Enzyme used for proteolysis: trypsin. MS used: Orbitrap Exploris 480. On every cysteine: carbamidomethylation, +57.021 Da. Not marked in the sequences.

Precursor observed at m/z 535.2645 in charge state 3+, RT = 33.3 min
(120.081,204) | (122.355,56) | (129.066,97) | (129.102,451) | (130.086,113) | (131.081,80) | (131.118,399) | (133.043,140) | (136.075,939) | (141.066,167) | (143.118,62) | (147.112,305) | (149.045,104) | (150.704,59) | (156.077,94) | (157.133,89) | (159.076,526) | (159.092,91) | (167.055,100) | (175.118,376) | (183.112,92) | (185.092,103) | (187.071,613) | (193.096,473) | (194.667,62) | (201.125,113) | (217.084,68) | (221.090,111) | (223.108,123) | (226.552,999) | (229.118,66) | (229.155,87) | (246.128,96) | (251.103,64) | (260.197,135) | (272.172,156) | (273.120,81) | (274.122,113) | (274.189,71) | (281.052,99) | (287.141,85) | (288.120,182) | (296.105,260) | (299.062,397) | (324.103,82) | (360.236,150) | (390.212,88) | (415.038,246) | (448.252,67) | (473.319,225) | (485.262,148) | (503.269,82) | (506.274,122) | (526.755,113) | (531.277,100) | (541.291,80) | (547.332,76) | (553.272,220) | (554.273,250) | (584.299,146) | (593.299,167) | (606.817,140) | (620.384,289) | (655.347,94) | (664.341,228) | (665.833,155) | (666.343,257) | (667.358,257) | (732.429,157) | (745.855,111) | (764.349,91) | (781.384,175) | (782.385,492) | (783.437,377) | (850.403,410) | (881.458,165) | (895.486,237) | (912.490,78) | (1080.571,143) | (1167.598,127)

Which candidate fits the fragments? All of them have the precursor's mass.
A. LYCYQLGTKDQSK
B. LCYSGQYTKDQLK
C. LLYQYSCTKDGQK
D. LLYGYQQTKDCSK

(B)
The number of matched b and y ions is 4 for A, 11 for B, 2 for C and 2 for D.

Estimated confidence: 0.99
Peak assignments: 129.102 = y1-H2O+, 130.086 = y1-NH3+, 133.043 = immonium C(cam), 136.075 = immonium Y, 147.112 = y1+, 246.128 = a2+, 260.197 = y2+, 274.122 = b2+, 448.252 = y7++, 485.262 = y4-H2O+, 503.269 = y8-H2O++, 584.299 = y10++, 665.833 = y11++, 732.429 = y6+, 745.855 = y12++, 895.486 = y7+, 1080.571 = y9+, 1167.598 = y10+
Probable second peptide in the scan: GEVDIYSQR [z=2] - 175.118 = y1+, 187.071 = b2+, 390.212 = y3+, 553.272 = y4+, 764.349 = b7+, 781.384 = y6+